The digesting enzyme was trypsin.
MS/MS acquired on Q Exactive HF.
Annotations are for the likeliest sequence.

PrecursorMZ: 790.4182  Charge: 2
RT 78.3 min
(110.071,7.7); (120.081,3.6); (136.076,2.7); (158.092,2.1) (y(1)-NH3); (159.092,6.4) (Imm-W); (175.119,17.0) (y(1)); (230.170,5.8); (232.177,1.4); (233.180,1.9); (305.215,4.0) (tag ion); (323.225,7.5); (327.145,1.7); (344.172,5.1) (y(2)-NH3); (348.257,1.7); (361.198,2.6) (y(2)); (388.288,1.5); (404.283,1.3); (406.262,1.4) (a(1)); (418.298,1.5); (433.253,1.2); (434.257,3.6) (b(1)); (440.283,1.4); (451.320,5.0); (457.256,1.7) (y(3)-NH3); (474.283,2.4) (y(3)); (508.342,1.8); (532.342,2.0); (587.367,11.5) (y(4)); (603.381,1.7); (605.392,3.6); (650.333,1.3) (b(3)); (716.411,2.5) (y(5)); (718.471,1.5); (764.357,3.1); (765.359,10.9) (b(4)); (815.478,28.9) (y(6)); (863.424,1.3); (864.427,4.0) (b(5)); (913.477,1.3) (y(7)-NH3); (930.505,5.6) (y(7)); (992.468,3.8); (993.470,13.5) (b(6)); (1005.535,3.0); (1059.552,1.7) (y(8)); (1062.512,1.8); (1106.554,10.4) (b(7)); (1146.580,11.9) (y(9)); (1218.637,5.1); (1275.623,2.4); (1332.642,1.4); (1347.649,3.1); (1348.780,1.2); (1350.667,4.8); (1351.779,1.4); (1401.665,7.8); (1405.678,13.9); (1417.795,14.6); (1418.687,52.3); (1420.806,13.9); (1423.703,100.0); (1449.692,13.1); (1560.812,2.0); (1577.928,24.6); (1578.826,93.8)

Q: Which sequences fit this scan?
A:
1. [+304.2071]-ESEDVELLWR (99%)

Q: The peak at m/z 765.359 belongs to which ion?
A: What appears at m/z 765.359 is b(4), namely the first 4 residues (ESED), charge 1+.

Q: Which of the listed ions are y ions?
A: y1, y2, y3, y4, y5, y6, y7, y8 and y9.

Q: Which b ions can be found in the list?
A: b1, b3, b4, b5, b6 and b7.

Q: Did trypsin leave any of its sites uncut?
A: Count: 0.